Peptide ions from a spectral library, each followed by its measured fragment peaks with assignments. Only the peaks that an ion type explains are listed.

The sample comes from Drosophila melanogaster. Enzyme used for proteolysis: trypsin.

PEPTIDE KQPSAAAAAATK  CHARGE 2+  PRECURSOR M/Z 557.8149
129.103 : 583 = y1-H2O
147.114 : 67 = y1
230.116 : 40 = int(SAA)
239.153 : 267 = b2-H2O
240.137 : 256 = b2-NH3
257.163 : 105 = b2
390.241 : 46 = y4
429.741 : 50 = y10++
461.274 : 41 = y5
469.247 : 66 = int(PSAAAA)
484.766 : 85 = b11++
532.318 : 52 = y6
603.354 : 48 = y7
674.388 : 54 = y8
761.423 : 66 = y9
840.459 : 93 = y10-H2O
858.476 : 1000 = y10
986.536 : 36 = y11
Reliability: 99%